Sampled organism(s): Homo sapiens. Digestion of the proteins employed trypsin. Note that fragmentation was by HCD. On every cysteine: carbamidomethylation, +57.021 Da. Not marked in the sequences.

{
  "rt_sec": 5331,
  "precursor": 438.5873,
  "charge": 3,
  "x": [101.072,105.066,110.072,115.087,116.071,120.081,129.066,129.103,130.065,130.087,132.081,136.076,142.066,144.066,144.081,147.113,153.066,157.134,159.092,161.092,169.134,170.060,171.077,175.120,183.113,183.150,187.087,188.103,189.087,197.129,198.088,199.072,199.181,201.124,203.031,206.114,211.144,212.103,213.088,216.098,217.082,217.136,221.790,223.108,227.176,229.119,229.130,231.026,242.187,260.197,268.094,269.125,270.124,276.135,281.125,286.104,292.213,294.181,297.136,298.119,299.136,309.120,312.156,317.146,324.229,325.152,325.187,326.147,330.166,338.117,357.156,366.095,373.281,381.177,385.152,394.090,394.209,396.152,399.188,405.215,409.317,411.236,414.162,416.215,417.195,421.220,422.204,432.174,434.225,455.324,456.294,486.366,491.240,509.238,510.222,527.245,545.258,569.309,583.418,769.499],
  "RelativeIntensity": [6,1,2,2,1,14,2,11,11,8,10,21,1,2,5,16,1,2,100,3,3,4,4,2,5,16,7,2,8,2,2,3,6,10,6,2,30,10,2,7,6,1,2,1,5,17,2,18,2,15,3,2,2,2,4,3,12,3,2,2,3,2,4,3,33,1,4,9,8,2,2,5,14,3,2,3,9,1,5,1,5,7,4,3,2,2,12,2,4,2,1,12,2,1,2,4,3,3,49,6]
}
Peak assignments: Q immonium = 101.072; y1-H2O+ = 129.103; y1-NH3+ = 130.087; y1+ = 147.113; W immonium = 159.092; int TS-CO = 161.092; int TS-H2O = 171.077; int PL-CO = 183.150; int SQ-CO = 188.103; int TS = 189.087; int SQ-H2O = 198.088; int DT-H2O = 199.072; int LL-CO = 199.181; a2+ = 201.124; int PL = 211.144; int SQ = 216.098; int DT = 217.082; int LL = 227.176; b2+ = 229.119; y2-H2O+ = 242.187; y2+ = 260.197; y5++ = 292.213; int TSQ-H2O = 299.136; b3-H2O+ = 312.156; int TSQ = 317.146; int PLL = 324.229; b3+ = 330.166; y3+ = 373.281; b4-H2O+ = 399.188; b4+ = 417.195; int DTSQ = 432.174; y4+ = 486.366; b5-H2O+ = 527.245; b5+ = 545.258; y5+ = 583.418; y6+ = 769.499
Rank 1: LDTSQWPLLLK
Confidence: 99%
Monoisotopic mass: 1312.7391 Da
Error: +0.7 ppm
Bonds covered: 9 of 10
Precursor neutral mass: 1312.740 Da